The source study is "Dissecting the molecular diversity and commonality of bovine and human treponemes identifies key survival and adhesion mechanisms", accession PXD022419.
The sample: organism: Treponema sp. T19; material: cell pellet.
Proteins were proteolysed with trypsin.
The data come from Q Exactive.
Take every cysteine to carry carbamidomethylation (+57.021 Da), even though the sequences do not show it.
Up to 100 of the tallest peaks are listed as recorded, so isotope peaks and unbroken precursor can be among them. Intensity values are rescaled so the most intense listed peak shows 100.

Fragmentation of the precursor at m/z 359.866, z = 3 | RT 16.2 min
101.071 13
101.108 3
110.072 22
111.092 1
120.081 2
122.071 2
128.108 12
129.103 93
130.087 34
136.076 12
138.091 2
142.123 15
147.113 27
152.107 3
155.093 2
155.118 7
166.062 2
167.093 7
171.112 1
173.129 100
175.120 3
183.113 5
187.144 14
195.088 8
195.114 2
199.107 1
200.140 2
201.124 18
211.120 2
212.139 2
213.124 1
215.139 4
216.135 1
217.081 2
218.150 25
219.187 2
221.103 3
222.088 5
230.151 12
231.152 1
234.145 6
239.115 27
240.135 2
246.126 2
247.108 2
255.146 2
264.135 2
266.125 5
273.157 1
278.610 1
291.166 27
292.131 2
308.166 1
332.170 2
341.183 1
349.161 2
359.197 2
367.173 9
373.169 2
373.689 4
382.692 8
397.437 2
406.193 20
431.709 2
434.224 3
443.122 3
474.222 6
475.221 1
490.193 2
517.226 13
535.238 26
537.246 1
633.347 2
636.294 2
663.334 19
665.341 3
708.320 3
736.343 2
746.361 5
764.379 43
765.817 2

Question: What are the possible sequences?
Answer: ITVTKEDGSK [firm]

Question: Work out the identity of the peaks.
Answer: 101.108: Imm-K | 129.103: y1-18 | 130.087: y1-17 | 147.113: y1 | 187.144: a2 | 195.088: y4-17^2 | 215.139: b2 | 216.135: y2-18 | 234.145: y2 | 273.157: y3-18 | 291.166: y3 | 332.170: y6^2 | 373.689: y7-18^2 | 382.692: y7^2 | 406.193: y4 | 474.222: int TKED | 517.226: y5-18 | 535.238: y5 | 663.334: y6 | 764.379: y7

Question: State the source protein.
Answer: Lipoprotein (HMPREF9195_01319, A0AA87NMA6, Treponema medium), residues 63 to 72.

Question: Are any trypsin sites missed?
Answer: Yes: after K5 (1 in all).

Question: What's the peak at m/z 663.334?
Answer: Peak at m/z 663.334, assigned y6: the last 6 residues (KEDGSK), charge 1+.